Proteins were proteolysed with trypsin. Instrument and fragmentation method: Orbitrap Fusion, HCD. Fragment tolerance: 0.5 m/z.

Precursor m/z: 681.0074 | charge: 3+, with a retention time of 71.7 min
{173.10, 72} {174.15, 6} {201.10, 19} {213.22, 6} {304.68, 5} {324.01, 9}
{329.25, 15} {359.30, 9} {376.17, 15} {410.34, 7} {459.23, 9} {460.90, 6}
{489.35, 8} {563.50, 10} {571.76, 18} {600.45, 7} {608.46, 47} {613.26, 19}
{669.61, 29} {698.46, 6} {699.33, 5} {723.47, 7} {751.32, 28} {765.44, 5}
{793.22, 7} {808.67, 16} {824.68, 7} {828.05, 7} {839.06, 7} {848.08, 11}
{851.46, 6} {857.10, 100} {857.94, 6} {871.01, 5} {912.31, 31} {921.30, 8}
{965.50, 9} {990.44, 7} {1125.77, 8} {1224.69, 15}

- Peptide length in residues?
  Its length is 17 residues.

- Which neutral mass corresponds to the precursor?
  First m/z − 1.00728, then × 3: 2040.000 Da.

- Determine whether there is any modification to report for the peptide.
  Yes, modified as follows: carbamidomethylation on C9.

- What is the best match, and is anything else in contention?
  {"SIQPDYLVC[Carbamidomethyl]LEDGRTFK": "99%"}

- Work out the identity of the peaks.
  {"857.10": "y14++", "173.10": "a2", "608.46": "y5", "912.31": "y15-H2O++", "669.61": "y11++", "751.32": "y12++", "201.10": "b2", "613.26": "y10++", "571.76": "y14+++", "808.67": "y13++", "329.25": "b3", "1224.69": "y10", "376.17": "y9+++", "848.08": "y14-H2O++", "563.50": "y9++", "459.23": "b8++", "965.50": "y8", "1125.77": "y9", "921.30": "y15++", "723.47": "y6", "304.68": "y5++"}

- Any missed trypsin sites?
  1: after R14.